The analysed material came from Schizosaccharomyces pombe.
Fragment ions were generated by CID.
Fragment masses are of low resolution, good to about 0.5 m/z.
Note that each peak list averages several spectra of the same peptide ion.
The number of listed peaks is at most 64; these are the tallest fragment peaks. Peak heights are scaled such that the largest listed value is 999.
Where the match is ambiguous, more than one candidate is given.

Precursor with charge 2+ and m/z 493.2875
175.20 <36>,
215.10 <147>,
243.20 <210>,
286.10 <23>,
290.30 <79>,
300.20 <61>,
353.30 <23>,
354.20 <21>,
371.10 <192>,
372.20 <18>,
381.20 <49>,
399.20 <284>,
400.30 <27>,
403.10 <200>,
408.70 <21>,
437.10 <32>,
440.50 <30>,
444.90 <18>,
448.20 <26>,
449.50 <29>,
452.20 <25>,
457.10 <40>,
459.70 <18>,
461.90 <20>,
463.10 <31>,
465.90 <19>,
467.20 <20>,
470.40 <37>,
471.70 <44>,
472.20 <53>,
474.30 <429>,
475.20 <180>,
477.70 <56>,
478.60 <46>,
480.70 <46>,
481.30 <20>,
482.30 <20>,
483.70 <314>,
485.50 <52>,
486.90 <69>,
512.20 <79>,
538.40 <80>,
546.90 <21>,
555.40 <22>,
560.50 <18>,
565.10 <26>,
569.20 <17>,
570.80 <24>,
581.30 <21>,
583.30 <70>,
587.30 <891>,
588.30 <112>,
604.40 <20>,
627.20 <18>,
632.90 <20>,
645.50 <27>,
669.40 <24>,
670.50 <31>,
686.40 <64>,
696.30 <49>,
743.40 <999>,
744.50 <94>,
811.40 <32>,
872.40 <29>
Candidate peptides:
#1 LEGVLAIDR [99%]
Cleavages seen: 8 of 8; Protein match: Glycerol-3-phosphate dehydrogenase, mitochondrial (gut2, O14400)
Annotated peaks: 175.20: y1, 215.10: a2, 243.20: b2, 290.30: y2, 300.20: b3, 371.10: a4, 381.20: b4-H2O, 399.20: b4, 400.30: b4 M+1, 403.10: y3, 474.30: y4, 475.20: y4 M+1, 512.20: b5, 583.30: b6, 587.30: y5, 588.30: y5 M+1, 669.40: y6-NH3, 686.40: y6, 696.30: b7, 743.40: y7, 744.50: y7 M+1, 811.40: b8, 872.40: y8